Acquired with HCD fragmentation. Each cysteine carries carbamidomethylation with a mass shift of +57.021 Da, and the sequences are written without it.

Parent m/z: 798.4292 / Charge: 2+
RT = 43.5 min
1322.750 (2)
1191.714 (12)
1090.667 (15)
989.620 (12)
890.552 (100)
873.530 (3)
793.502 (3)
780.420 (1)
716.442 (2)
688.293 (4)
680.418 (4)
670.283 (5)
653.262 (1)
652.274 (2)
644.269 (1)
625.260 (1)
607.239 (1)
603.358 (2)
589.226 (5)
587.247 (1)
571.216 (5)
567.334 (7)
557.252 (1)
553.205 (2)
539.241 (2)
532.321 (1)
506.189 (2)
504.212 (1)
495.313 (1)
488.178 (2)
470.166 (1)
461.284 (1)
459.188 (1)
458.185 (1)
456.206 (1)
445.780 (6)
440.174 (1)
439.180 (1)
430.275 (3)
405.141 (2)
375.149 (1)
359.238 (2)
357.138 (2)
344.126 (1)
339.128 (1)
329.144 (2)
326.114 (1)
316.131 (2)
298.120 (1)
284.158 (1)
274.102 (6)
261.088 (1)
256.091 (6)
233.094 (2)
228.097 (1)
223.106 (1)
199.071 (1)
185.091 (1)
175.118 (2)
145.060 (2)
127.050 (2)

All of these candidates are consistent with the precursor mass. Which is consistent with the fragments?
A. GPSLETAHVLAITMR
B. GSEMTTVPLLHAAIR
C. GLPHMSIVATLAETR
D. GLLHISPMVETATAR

The answer is B, GSEMTTVPLLHAAIR.

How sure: 0.99
Identified fragments:
127.050 b2-H2O
145.060 b2
175.118 y1
233.094 int(MT)
256.091 b3-H2O
261.088 int(EM)
274.102 b3
359.238 y3
405.141 b4
430.275 y4
445.780 y8(2+)
461.284 int(PLLH)
488.178 b5-H2O
495.313 y9(2+)
506.189 b5
532.321 int(PLLHA)
567.334 y5
589.226 b6-H2O
603.358 int(PLLHAA)
607.239 b6
680.418 y6
688.293 b7-H2O
793.502 y7
873.530 y8-NH3
890.552 y8
989.620 y9
1090.667 y10
1191.714 y11
1322.750 y12